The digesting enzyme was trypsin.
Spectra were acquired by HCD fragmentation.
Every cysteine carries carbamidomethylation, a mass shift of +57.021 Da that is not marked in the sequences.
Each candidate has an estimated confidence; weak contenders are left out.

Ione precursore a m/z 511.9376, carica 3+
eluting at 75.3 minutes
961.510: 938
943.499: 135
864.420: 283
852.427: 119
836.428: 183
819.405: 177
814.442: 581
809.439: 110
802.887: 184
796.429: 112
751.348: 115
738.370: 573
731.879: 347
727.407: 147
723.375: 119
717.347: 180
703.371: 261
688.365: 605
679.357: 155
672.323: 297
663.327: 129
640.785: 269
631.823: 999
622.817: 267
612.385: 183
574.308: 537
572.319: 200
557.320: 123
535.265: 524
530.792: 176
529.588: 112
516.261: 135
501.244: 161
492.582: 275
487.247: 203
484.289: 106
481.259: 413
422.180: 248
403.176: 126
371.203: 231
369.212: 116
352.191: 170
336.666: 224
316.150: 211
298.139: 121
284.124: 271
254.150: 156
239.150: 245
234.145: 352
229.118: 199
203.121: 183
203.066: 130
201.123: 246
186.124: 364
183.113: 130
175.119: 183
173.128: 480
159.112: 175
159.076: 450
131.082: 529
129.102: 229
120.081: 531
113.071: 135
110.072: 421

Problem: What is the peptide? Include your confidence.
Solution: ASLDSVFSDKLHSK, confident, 99%

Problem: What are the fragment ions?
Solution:
- immonium H, 110.072
- immonium F, 120.081
- y1-18, 129.102
- a2, 131.082
- b2, 159.076
- SL-28 internal, 173.128
- SL-18 internal, 183.113
- SL internal, 201.123
- DS internal, 203.066
- LD internal, 229.118
- y2, 234.145
- b3-18, 254.150
- SLD-18 internal, 298.139
- SLD internal, 316.150
- y3, 371.203
- y8(2+), 481.259
- y4, 484.289
- y9(2+), 530.792
- y10(2+), 574.308
- y5, 612.385
- y11-18(2+), 622.817
- y11(2+), 631.823
- y12-18(2+), 679.357
- y12(2+), 688.365
- y6, 727.407
- y13(2+), 731.879
- y7-18, 796.429
- y7, 814.442
- y8-18, 943.499
- y8, 961.510
Probable second peptide in the scan: VRPGFCFHLCSR, charge 3, m/z 512.59; its peaks: y1 175.119, y3 422.180, y4 535.265, b5 557.320, y5 672.323, b6 717.347, b7 864.420